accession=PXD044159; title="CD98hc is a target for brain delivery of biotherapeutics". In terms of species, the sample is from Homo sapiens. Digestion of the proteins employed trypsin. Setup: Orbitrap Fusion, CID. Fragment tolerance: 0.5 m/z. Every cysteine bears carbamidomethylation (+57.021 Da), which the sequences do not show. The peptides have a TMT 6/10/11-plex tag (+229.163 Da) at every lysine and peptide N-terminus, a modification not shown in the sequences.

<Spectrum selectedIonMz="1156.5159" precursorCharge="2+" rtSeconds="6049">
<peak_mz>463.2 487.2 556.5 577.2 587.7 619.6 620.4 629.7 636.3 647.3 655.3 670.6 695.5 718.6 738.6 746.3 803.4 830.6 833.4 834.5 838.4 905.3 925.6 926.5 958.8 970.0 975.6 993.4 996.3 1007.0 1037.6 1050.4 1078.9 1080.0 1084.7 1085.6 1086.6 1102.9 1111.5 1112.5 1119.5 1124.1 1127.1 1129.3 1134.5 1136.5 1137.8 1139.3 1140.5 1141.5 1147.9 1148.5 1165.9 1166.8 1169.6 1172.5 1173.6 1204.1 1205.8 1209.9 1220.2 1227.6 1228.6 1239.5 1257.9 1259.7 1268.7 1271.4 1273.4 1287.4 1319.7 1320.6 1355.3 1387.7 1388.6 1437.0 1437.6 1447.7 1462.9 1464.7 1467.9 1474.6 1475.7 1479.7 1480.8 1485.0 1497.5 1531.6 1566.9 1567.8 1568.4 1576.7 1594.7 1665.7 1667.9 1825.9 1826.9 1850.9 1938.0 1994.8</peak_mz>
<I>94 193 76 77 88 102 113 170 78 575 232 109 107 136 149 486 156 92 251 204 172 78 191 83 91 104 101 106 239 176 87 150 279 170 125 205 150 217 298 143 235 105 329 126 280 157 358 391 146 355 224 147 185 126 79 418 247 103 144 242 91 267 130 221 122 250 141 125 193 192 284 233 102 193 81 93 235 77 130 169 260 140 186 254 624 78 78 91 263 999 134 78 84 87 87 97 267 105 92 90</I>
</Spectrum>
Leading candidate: AWCVSCFSCSTCNSK
Confidence in the match: near certain
Competing matches: nothing close
Chemical formula: C90[13C]8H152N24[15N]2O30S4
Precursor mass error: -3.8 ppm
Matched intensity: 28%
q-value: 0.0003
Source protein: LIM and senescent cell antigen-like-containing domain protein 2 (LIMS2, Q7Z4I7)
Location: 275-289
Organism: Homo sapiens
Measured neutral mass: 2311.017 Da
Matched peaks: 463.2 is y2; 487.2 is b2; 577.2 is y3; 647.3 is b3; 746.3 is b4; 833.4 is b5; 838.4 is y5; 925.6 is y6; 926.5 is y6 iso1; 993.4 is b6; 1085.6 is y7; 1086.6 is y7 iso1; 1172.5 is y8; 1173.6 is y8 iso1; 1227.6 is b8; 1228.6 is b8 iso1; 1319.7 is y9; 1320.6 is y9 iso1; 1387.7 is b9; 1388.6 is b9 iso1; 1474.6 is b10; 1479.7 is y10; 1665.7 is y12; 1825.9 is y13; 1994.8 is y14-NH3